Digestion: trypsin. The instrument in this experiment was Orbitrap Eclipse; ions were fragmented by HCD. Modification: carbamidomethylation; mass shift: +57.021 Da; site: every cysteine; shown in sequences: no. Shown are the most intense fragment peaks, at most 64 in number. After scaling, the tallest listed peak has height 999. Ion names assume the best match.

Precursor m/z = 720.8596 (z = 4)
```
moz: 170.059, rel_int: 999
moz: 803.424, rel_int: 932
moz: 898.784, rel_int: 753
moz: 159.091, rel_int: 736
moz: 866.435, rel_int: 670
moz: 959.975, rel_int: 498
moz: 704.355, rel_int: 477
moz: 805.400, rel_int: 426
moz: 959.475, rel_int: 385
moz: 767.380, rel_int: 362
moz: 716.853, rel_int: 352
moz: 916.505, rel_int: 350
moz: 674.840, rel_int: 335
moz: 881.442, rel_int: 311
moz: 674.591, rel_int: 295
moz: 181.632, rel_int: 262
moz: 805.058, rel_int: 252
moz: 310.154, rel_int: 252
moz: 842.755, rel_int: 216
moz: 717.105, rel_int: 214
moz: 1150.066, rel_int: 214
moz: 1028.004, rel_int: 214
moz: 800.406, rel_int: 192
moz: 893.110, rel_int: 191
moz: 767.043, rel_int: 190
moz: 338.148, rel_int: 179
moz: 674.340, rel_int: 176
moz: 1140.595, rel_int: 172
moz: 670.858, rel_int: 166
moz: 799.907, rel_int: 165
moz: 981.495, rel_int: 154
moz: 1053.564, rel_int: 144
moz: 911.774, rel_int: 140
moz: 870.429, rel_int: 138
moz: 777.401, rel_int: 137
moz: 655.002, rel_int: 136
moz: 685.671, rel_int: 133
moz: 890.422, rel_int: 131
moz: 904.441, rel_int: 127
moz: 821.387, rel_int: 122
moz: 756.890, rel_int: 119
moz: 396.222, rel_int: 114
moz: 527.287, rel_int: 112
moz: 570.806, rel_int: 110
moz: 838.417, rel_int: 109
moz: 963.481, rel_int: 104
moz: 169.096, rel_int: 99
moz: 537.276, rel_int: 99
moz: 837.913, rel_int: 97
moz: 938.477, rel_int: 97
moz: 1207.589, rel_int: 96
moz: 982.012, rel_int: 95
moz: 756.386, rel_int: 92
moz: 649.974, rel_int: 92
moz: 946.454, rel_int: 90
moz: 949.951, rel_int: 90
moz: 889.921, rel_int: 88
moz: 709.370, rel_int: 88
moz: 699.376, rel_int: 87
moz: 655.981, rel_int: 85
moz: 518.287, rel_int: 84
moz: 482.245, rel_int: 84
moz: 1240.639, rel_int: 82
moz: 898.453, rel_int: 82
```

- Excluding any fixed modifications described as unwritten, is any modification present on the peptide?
  No modifications to list.

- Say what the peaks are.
  y5 (518.287); y7 +GE (704.355); y8 +V (803.424); y9 +I (916.505); y10 +H (1053.564); y10(2+) (527.287); y11 +S (1140.595); y11(2+) (570.806); y13(2+) +TV (670.858); y14(2+) +G (699.376); y15(2+) +N (756.386); y16(2+) +Y (837.913); y17(2+) +G (866.435); y18(2+) +W (959.475); y19(2+) +H (1028.004); y19(3+) (685.671); y21(2+) +PF (1150.066); y21(3+) (767.043); y22(3+) +N (805.058); y23(3+) +I (842.755); y25(3+) +PA (898.784); y25(4+) (674.340); b8 (963.481); b8(2+) (482.245); b14(2+) (821.387); b8-NH3 (946.454); int(PA) (169.096); int(PAIN) (396.222); imm. W (159.091); y25(4+)+i (674.591); y25(4+)+2i (674.840); y15(2+)+i (756.890); y21(3+)+i (767.380); y16(2+)+i (838.417); y18(2+)+i (959.975)

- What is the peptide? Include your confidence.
  WPAINPFHWGYNGTVSHIVGENGSIK
P(correct): 99%